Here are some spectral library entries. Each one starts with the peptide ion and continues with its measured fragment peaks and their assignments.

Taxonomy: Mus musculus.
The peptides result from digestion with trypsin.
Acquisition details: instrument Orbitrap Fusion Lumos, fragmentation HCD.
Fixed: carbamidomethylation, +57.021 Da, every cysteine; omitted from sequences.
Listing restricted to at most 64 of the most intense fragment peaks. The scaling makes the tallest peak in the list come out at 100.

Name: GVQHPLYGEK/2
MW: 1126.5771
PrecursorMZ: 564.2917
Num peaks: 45
129.102 44 a2
130.086 6 y1-NH3
130.702 5
146.194 5
147.112 21 y1
157.096 18 b2
167.037 5
168.894 5
175.118 20
178.260 17
221.102 6
249.098 13
253.667 5
259.920 6
266.520 6
294.530 6
302.800 7
333.175 17 y3
340.120 6
348.920 6
394.220 28 a4
422.215 31 b4
471.239 53
476.000 8
477.245 19 y8-H2O^2
477.742 36 y8-NH3^2
496.239 13 y4
520.233 11
534.252 10
546.783 7
548.773 7
554.806 8
555.298 18 p-H2O^2
555.767 31
609.324 12 y5
706.377 100 y6
795.408 10 b7
808.350 7
825.417 18 y7-H2O
843.436 43 y7
953.454 10
954.463 11 y8-NH3
971.463 9
981.483 10 b9
990.512 8
Confidence: probable

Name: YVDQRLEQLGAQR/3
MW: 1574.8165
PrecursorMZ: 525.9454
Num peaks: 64
120.080 3
129.102 9
130.086 4
131.081 5
136.076 50 imm. Y
147.113 9
159.076 3
172.071 9
175.119 13 y1
178.052 6
178.266 7
191.083 5
204.135 10
210.025 7
221.077 5
235.144 47 a2
263.137 10 b2
267.372 2
271.139 4
335.175 7
336.119 3
357.251 4
374.215 3 y3
387.634 3
396.225 2
400.230 4
431.235 23 y4
455.251 4
464.229 8
477.759 3
482.243 18
486.268 3
495.779 3
502.274 4
503.792 11
513.320 3
516.778 7
517.286 4
519.303 3
544.318 7 y5
577.313 8
591.331 6 y10-NH3^2
599.835 51 y10^2
606.291 2
607.308 3
642.321 6
648.342 3 y11-H2O^2
648.841 7 y11-NH3^2
655.347 4 y6-NH3
657.349 100 y11^2
672.376 8 y6
690.361 3
698.357 3
706.883 26 y12^2
717.337 3
734.375 3
762.432 3
770.384 6
801.422 4 y7
808.420 5
862.501 3
876.456 3 a7
904.456 5 b7
1032.513 4 b8
Confidence: confident

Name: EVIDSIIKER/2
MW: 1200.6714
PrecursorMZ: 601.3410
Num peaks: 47
120.080 4
129.102 20
136.075 6
146.581 6
171.113 5
173.128 13
175.119 22 y1
178.263 29
183.113 17
185.165 7
188.273 5
200.139 12
201.123 99 a2
207.037 5
211.107 12 b2-H2O
226.120 7
228.135 17
229.118 76 b2
261.156 21
296.198 6
304.160 12 y2
312.910 5
313.223 6
316.150 7 internal-IDS
334.181 10
361.016 6
373.232 23 y6^2
410.528 5
430.746 14 y7^2
431.261 23
432.254 26 y3
468.865 6
487.286 55 y8^2
526.251 13 b5-H2O
529.239 7
536.820 12 y9^2
545.343 42 y4
547.971 6
592.338 74 p-H2O^2
622.357 9
658.424 13 y5
659.416 9
745.458 49 y6
755.448 7
842.477 8 y7-H2O
860.483 100 y7
973.569 84 y8
Confidence: confident

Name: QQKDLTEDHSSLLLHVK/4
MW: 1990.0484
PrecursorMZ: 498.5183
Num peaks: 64
129.103 38 y1-H2O
136.062 27
147.112 25 y1
152.056 22
173.128 51
175.118 24
177.102 29
178.254 12
178.272 16
199.181 67
201.122 22
205.098 35
227.174 20
237.134 23
246.180 25 y2
251.149 19
331.220 12
350.217 17 internal-LHV
352.178 20
360.693 26
383.239 43 y3
386.167 13
388.846 16
396.210 12
483.223 32 b4-NH3
484.769 13
485.010 18
485.261 16
489.762 37
490.013 22
490.255 25
494.017 29 p-H2O^4
494.267 72 p-NH3^4
494.514 60 p-NH3^4 iso1
496.324 56 y4
539.250 17 b9-H2O^2
541.305 22
590.843 17
596.298 13 b5-NH3
609.408 29 y5
617.774 16
618.269 26
626.286 12 b11-H2O^2
626.777 17 b11-NH3^2
638.305 14
639.342 28 y11^2
657.291 13
665.307 12
669.320 20
674.315 18
683.318 24 b12-NH3^2
689.867 22 y12^2
703.349 19
720.377 21
722.497 14 y6
739.865 16 b13-NH3^2
748.395 13
771.335 100
794.391 20
795.401 57 y14-NH3^2
809.524 16 y7
839.396 12
884.420 20
896.558 13 y8
Confidence: confident

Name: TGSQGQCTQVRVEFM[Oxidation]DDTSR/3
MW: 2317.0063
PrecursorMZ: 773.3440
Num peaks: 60
129.102 7
131.081 15 a2
135.147 6
159.076 40 b2
175.118 11 y1
177.679 7
178.054 9
178.256 17
178.274 13
216.098 17 internal-SQ
228.098 11 b3-H2O
239.093 8
245.125 13 y2-NH3
246.108 15 b3
260.041 20
297.121 15
356.156 8 b4-H2O
363.199 33 y3
367.760 8
385.091 7
429.053 11
478.228 17 y4
488.126 18
508.538 9
565.132 14
568.727 9
581.801 8
597.107 15
602.275 7 b11^2
636.293 11 y10^2
663.100 10
685.822 19 y11^2
685.970 23
749.847 11 y12^2
750.351 14 y12^2 iso1
756.332 10
761.663 12
768.371 31 y13-CH4SO^2
800.377 32 y13^2
848.386 43 y14-CH4SO^2
871.879 11 y14-NH3^2
880.393 43 y14^2
912.423 25 y15-CH4SO^2
932.420 11
935.917 11 y15-NH3^2
940.935 98 y16-CH4SO^2
944.422 20 y15^2
953.385 9
964.417 17 y16-NH3^2
972.931 100 y16^2
996.445 18
1004.957 13
1005.459 19
1028.447 23 y17-NH3^2
1037.464 18
1048.478 12 y18-CH4SO^2
1049.476 13
1080.475 9 y18^2
1081.474 13
1837.056 11
Confidence: confident

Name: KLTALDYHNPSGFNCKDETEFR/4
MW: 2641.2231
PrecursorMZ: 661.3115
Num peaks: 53
120.080 11 imm. F
129.102 42
130.960 5
135.042 5
136.061 7
136.075 10 imm. Y
169.131 10
175.118 17 y1
178.052 12
178.267 31
195.086 14
210.024 16
212.103 9
213.062 7
217.135 11
225.156 10 b2-NH3
226.809 7
243.478 7
262.118 10
288.202 7
322.184 9 y2
322.712 27
380.226 20
401.200 8 internal-TALD
471.754 14 b8^2
528.776 17 b9^2
539.286 46
552.279 9 y4
605.301 9
639.642 8
639.810 88
649.327 8 b12^2
652.799 100
654.637 14 b17^3
654.985 35
667.622 10 y16^3
716.862 16
745.820 10
767.338 10 y19^3
793.846 48 y13^2
795.370 11
796.340 23 y6
801.013 16 y20^3
803.886 19
838.704 15 y21^3
839.372 9
842.373 10
850.877 21 y14^2
893.931 9
913.921 8
922.430 14
925.467 11 b8-NH3
1077.564 15
Confidence: confident